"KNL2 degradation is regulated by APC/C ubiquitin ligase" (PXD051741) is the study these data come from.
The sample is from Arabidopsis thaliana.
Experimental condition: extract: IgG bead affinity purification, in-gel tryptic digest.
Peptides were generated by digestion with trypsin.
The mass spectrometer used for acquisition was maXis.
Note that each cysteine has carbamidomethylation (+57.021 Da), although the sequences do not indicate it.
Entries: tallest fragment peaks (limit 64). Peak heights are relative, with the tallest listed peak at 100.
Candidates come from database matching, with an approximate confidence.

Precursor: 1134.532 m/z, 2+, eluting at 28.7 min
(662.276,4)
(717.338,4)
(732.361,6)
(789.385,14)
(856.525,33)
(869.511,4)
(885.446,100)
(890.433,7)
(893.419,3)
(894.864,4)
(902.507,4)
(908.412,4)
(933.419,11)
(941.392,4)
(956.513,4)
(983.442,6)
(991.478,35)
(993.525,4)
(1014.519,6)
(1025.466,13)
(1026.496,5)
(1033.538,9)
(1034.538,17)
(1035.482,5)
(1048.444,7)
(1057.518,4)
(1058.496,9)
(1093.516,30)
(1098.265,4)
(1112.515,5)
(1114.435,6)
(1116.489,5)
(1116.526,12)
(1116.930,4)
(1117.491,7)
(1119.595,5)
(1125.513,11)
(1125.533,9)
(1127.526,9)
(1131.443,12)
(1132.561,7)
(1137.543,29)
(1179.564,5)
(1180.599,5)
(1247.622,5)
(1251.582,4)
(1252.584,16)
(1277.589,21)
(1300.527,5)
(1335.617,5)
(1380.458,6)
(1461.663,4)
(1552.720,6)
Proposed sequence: ISTTGQETDSSAVTTGGSNVAER, 90%
PTMs: none
Monoisotopic mass: 2267.0513 Da
Cleavages seen: 6 of 22
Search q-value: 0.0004
Order not fixed by the main ion series: I1-E7, T8-D9, S10-V13, G17-R23
Peak annotations:
991.48,y10
1277.59,b13
789.39,y8
1025.47,y21-H2O++
933.42,b9
1125.53,prec-H2O++
890.43,y9
732.36,y7
1461.66,b15-H2O
717.34,b7